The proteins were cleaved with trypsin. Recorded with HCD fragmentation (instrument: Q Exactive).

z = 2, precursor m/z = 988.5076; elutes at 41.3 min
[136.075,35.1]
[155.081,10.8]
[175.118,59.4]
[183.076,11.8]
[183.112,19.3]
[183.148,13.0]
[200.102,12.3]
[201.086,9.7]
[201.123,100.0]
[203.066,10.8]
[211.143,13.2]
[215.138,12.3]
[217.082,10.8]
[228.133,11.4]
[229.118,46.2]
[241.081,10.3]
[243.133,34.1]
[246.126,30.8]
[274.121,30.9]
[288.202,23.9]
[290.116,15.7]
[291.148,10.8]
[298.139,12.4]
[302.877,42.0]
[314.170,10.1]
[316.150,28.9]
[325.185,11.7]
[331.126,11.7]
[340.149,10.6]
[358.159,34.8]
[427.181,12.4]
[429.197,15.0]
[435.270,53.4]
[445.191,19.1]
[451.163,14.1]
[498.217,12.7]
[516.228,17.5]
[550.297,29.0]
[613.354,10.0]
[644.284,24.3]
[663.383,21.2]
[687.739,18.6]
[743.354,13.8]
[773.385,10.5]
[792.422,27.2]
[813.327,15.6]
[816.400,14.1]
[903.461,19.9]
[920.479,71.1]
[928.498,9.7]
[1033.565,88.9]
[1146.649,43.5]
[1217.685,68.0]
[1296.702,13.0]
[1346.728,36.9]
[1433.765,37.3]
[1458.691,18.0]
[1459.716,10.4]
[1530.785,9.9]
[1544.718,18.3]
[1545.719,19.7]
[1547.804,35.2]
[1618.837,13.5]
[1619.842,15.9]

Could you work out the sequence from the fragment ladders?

The precursor sits at m/z 988.5076 with charge 2+, so the neutral mass is 1975.001 Da.

y fragments, read from the C-terminus, starting with one water and one proton (19.018):
y1 175.118: +156.100 = R
y2 288.202: +113.084 = L/I
y3 435.270: +147.068 = F
y4 550.297: +115.027 = D
y5 663.383: +113.086 = L/I
y6 792.422: +129.039 = E
y7 920.479: +128.057 = Q
y8 1033.565: +113.086 = L/I
y9 1146.649: +113.084 = L/I
y10 1217.685: +71.036 = A
y11 1346.728: +129.043 = E
y12 1433.765: +87.037 = S
y13 1547.804: +114.039 = N
y14 1618.837: +71.033 = A
MH+ minus the last y ion: 357.17 = a gap that this step does not resolve

b series, N-terminal end first, starting from the mass of a proton (1.007):
b2 229.118: +228.111 = a gap that could be D + L/I, or E + V, or M + P
b3 358.159: +129.041 = E
b4 429.197: +71.038 = A

Putting the steps together: [gap 228.111]EANSEALLQELDFLR. This is not a full sequence. L = Leu or Ile.

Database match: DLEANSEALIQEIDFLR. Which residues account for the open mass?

228.111 Da is DL, whose residues add up to 228.111.
Total: 1974.990 Da calculated, 1975.001 Da from the precursor.

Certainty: very likely, 90%
Peak annotations: 175.118 y1; 183.076 internal EA-H2O; 201.086 internal EA; 201.123 a2; 215.138 internal LE-CO; 217.082 internal SE; 229.118 b2; 243.133 internal LE; 288.202 y2; 314.170 internal LEA; 331.126 internal NSE; 340.149 b3-H2O; 358.159 b3; 429.197 b4; 435.270 y3; 550.297 y4; 663.383 y5; 792.422 y6; 813.327 b8-NH3; 903.461 y7-NH3; 920.479 y7; 1033.565 y8; 1146.649 y9; 1217.685 y10; 1346.728 y11; 1433.765 y12; 1530.785 y13-NH3; 1547.804 y13; 1618.837 y14; 1619.842 y14 M+1